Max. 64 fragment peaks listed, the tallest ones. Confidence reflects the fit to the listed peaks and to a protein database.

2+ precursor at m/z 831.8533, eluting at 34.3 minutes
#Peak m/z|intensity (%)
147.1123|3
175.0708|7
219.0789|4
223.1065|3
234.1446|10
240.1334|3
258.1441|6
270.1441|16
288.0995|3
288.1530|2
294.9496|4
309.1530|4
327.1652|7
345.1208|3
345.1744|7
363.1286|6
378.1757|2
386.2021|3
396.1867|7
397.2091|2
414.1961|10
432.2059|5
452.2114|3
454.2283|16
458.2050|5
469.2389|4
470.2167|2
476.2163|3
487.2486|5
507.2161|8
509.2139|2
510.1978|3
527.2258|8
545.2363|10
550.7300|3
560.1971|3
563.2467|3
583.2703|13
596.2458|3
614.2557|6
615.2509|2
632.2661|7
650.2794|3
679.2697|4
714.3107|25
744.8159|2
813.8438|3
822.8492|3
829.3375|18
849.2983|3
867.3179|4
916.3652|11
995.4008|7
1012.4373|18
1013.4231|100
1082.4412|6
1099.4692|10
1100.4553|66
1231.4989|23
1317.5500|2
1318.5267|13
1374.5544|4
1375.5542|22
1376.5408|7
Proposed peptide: SSLGSMSPSN(+0.98)MEGYSK
Confidence: 0.99
Mods: deamidation on N10
Calculated monoisotopic mass: 1661.6913 Da
Precursor error: +0.5 ppm
Bonds covered: 14 of 15
Species: Homo sapiens
Measured neutral mass: 1661.692 Da
Peak assignments:
* 147.11 = y(1)
* 175.07 = b(2)
* 219.08 = internal-SM
* 234.14 = y(2)
* 240.13 = internal-SLG-H2O
* 258.14 = internal-SLG
* 270.14 = b(3)-H2O
* 288.15 = b(3)
* 327.17 = b(4)-H2O
* 345.17 = b(4)
* 397.21 = y(3)
* 414.20 = b(5)-H2O
* 432.21 = b(5)
* 454.23 = y(4)
* 507.22 = y(9)^2
* 545.24 = b(6)-H2O
* 550.73 = y(10)^2
* 560.20 = internal-PSN(+0.98)ME
* 563.25 = b(6)
* 583.27 = y(5)
* 632.27 = b(7)-H2O
* 650.28 = b(7)
* 679.27 = y(13)-H2O^2
* 714.31 = y(6)
* 744.82 = y(14)^2
* 822.85 = precursor-H2O^2
* 829.34 = y(7)
* 916.37 = y(8)
* 995.40 = y(9)-H2O
* 1013.42 = y(9)
* 1082.44 = y(10)-H2O
* 1100.46 = y(10)
* 1231.50 = y(11)
* 1318.53 = y(12)
* 1375.55 = y(13)

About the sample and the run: Sampled organism(s): Homo sapiens. Fragmentation was carried out by HCD.